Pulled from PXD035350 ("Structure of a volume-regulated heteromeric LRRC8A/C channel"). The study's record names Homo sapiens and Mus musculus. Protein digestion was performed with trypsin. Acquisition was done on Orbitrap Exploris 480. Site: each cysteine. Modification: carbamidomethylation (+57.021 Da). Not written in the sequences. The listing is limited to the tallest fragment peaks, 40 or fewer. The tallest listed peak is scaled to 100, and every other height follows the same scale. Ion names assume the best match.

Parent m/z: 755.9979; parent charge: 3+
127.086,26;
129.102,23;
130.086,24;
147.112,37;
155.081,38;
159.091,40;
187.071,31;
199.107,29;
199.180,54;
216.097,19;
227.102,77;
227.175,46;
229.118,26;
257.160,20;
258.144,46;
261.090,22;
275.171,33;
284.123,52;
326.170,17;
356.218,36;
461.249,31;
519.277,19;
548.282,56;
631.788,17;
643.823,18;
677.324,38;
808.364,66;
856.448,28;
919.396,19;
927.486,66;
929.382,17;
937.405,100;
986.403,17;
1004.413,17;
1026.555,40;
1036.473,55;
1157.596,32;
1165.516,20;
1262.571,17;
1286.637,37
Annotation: y1 = 147.112, y2 = 275.171, y3 = 461.249, y4 = 548.282, y5 = 677.324, y6 = 808.364, y7 = 937.405, y8 = 1036.473, y9 = 1165.516, y10 = 1262.571, y10²⁺ = 631.788, b2 = 216.097, b10 = 1004.413, y1-H2O = 129.102, y1-NH3 = 130.086, y2-H2O = 257.160, y2-NH3 = 258.144, y7-H2O = 919.396, b9-H2O = 929.382, b10-H2O = 986.403, int(GP-CO) = 127.086, int(GP) = 155.081, int(GE) = 187.071, int(PE-CO) = 199.107, int(PE) = 227.102, int(VE) = 229.118, int(EM) = 261.090, int(EGP) = 284.123, int(PEV) = 326.170, immonium W = 159.091
Possible identities:
- QSVEETSGEGPEVEMESWQK (very strong, 99%)
Molecular formula: C94H144N24O39S
Calculated mass: 2264.9743 Da
Backbone bonds with an ion: 11 of 19
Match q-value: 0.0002
Likely interfering peptide: LLEMVATHVGSVEK, charge 2, m/z 756.91; its peaks: b2 = 227.175, b3 = 356.218, y5 = 519.277, y8 = 856.448, y9 = 927.486, y10 = 1026.555, y11 = 1157.596, y12 = 1286.637